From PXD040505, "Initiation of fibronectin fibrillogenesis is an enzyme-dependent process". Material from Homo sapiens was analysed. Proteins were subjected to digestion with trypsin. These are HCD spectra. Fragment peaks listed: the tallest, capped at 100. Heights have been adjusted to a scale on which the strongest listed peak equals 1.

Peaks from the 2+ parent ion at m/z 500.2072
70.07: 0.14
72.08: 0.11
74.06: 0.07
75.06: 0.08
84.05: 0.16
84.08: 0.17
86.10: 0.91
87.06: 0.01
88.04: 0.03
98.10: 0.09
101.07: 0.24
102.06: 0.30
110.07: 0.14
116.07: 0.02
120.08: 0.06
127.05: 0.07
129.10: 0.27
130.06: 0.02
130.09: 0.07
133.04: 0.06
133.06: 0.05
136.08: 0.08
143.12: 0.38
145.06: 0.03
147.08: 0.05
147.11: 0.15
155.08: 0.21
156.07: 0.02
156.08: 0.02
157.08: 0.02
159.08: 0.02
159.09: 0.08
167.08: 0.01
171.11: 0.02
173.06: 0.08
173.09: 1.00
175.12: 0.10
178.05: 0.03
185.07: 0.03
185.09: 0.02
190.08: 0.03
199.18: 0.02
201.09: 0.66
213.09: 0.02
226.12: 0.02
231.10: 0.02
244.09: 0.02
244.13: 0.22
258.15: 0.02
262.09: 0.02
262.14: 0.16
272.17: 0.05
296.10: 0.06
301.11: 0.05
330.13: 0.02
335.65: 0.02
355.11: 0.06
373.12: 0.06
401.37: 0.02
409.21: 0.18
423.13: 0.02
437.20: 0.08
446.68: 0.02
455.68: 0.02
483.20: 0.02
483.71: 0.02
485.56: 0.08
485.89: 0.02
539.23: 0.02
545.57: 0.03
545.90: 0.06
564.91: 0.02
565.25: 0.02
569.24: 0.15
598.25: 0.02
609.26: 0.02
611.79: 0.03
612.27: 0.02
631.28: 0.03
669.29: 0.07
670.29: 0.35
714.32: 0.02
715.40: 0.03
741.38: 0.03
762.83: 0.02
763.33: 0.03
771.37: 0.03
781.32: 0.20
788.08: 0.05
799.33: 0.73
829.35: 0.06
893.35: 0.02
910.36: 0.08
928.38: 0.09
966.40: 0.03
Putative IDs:
* AEETC[Carbamidomethyl]FDK (99%)
PTMs: carbamidomethylation on C5; Chemical formula: C41H62N10O17S; Calculated mass: 998.4015 Da; Precursor mass error: -1.7 ppm; Share of listed intensity explained: 54%; Backbone bonds with an ion: 6 of 7; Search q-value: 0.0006; Protein's organism: Homo sapiens; Neutral mass: 998.400 Da; Peptide ends: one end was not made by the enzyme; Residues whose order the peaks leave open: A1-E2
Identified fragments: {"T immonium": 74.06, "E-H2O immonium": 84.05, "K-NH3 immonium": 84.08, "D immonium": 88.04, "E immonium": 102.06, "F immonium": 120.08, "y1-H2O+": 129.10, "y1-NH3+": 130.09, "C(cam) immonium": 133.04, "y1+": 147.11, "a2+": 173.09, "b2+": 201.09, "int. ET-H2O": 213.09, "int. ET": 231.10, "y2-H2O+": 244.13, "int. TC[Carbamidomethyl]": 262.09, "y2+": 262.14, "b3+": 330.13, "y5++": 335.65, "y3+": 409.21, "int. C[Carbamidomethyl]FD": 423.13, "y7-H2O++": 455.68, "y4+": 569.24, "y5+": 670.29, "y6-H2O+": 781.32, "y6+": 799.33, "y7-H2O+": 910.36}